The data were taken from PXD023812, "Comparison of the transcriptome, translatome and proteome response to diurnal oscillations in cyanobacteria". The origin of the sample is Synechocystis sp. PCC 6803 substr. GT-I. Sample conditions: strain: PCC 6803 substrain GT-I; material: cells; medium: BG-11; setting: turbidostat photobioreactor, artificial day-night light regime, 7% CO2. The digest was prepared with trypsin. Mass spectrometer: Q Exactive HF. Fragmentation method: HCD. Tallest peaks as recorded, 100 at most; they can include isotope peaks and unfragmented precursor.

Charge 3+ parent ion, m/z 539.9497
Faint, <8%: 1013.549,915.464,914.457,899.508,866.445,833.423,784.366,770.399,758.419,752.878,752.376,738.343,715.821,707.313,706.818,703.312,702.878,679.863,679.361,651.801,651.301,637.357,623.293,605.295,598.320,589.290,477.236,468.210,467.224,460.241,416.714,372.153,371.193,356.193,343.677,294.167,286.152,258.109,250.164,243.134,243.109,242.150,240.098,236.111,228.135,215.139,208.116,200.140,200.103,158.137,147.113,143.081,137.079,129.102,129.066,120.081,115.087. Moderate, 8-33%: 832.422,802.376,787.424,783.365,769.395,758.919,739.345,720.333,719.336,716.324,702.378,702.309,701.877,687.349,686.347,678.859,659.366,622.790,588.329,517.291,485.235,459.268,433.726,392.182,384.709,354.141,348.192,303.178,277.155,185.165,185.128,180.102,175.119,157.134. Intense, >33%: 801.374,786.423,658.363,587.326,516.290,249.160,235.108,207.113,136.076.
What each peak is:
115.087,internal AA-CO
129.066,internal AG
136.076,imm(Y)
137.079,imm(Y) iso1
143.081,internal AA
175.119,y1
200.103,internal QA
200.140,internal NL-CO
207.113,a2
208.116,a2 iso1
215.139,internal IE-CO
228.135,internal NL
235.108,b2
236.111,b2 iso1
240.098,internal EQ-H2O
242.150,internal LQ
243.109,internal QN
243.134,internal IE
249.160,internal YI-CO
250.164,internal YI-CO iso1
258.109,internal EQ
277.155,internal YI
286.152,y2-NH3
294.167,y6(2+)
303.178,y2
348.192,b3
354.141,internal EQN-H2O
356.193,internal QNL
371.193,internal IEQ
372.153,internal EQN
459.268,y4
477.236,b4
485.235,internal IEQN
516.290,y5
517.291,y5 iso1
587.326,y6
588.329,y6 iso1
605.295,b5
658.363,y7
659.366,y7 iso1
702.309,b6-NH3
703.312,b6-NH3 iso1
719.336,b6
720.333,b6 iso1
769.395,y8-NH3
770.399,y8-NH3 iso1
786.423,y8
787.424,y8 iso1
832.422,b7
833.423,b7 iso1
899.508,y9
1013.549,y10
Best match: AYIEQNLQAAGGVQR
How sure: 99%
Molecular formula: C69H112N22O23
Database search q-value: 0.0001
Protein: Histidine--tRNA ligase (hisS, Q55653)
Protein positions: 90-104
Precursor neutral mass: 1616.827 Da